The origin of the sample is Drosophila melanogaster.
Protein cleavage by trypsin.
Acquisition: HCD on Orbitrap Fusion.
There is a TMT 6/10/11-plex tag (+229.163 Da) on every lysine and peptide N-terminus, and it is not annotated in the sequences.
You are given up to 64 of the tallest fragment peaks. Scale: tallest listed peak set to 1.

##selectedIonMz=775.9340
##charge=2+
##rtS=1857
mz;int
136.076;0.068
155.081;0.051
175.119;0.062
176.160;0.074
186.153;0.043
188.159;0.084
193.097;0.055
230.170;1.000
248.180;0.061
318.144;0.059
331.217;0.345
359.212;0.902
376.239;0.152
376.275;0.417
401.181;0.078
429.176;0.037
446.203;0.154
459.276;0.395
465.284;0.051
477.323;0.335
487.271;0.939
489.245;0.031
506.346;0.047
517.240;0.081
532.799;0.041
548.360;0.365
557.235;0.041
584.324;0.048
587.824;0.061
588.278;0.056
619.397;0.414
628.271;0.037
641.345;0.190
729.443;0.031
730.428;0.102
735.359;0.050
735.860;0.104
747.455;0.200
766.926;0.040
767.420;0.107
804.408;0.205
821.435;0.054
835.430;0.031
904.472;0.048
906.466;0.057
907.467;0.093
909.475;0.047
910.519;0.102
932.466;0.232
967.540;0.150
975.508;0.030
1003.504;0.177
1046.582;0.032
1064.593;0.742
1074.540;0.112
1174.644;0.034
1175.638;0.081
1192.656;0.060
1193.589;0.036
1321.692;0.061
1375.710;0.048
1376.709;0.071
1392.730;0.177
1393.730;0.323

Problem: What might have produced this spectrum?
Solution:
1) EQPGYQAATK	almost certain, 99%

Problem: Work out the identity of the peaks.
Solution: 230.170 cleaved tag | 487.271 b2 | 359.212 b1 | 1064.593 y8 | 376.275 y1 | 619.397 y4 | 459.276 a2 | 548.360 y3 | 331.217 a1 | 477.323 y2 | 932.466 b6 | 804.408 b5 | 747.455 y5 | 641.345 b4 | 1003.504 b7 | 446.203 internal-QPGY | 967.540 y7 | 1074.540 b8 | 767.420 parent-NH3++ | 730.428 y5-NH3 | 910.519 y6 | 517.240 internal-PGYQA | 136.076 immonium Y | 587.824 y9-H2O++ | 1192.656 y9 | 318.144 internal-PGY | 588.278 internal-PGYQAA | 155.081 internal-PG | 904.472 a6 | 584.324 b3 | 532.799 y8++ | 766.926 parent-H2O++ | 1174.644 y9-H2O | 1046.582 y8-H2O | 729.443 y5-H2O | 975.508 a7

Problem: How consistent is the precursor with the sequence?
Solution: The error is +1.8 ppm, given a calculated m/z of 775.9326.